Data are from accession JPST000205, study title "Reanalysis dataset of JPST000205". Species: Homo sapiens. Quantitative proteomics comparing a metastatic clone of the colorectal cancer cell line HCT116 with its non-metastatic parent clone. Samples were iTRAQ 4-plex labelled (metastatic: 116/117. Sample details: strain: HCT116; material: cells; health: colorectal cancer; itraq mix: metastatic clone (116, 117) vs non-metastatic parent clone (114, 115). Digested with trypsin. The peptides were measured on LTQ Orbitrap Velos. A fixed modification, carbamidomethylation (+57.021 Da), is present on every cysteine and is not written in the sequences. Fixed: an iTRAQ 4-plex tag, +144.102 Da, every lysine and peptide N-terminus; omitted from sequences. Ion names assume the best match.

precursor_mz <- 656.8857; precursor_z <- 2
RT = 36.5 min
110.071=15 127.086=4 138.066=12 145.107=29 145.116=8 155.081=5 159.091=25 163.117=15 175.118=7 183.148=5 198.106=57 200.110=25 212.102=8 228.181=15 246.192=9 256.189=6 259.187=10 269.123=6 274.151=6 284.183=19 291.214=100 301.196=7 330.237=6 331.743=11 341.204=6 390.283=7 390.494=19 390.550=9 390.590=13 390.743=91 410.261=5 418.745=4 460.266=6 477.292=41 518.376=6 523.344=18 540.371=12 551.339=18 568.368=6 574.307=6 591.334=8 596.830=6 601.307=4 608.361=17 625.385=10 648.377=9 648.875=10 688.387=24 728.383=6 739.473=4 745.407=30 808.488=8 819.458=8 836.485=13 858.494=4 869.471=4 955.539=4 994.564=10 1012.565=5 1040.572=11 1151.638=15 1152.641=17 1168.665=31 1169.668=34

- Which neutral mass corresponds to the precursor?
  Computed: 1311.757 Da. Method: (m/z − 1.00728) × 2.

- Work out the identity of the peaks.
  145.11 = whole tag; 159.09 = imm W; 269.12 = int GPN; 291.21 = y1; 330.24 = a2; 341.20 = b2-NH3; 418.75 = b7++; 460.27 = y2-NH3; 477.29 = y2; 540.37 = a4; 551.34 = b4-NH3; 568.37 = b4; 574.31 = y3-NH3; 591.33 = y3; 608.36 = b5-NH3; 625.39 = b5; 648.38 = parent-NH3++; 648.88 = parent-NH3++ isotope; 688.39 = y4; 728.38 = y5-NH3; 745.41 = y5; 808.49 = a7; 819.46 = b7-NH3; 836.49 = b7; 858.49 = y6; 955.54 = y7; 1012.57 = y8

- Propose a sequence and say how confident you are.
  RGPLGPNWK (99%)

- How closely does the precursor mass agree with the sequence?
  Since the calculated m/z is 656.8900, the error works out to -6.6 ppm.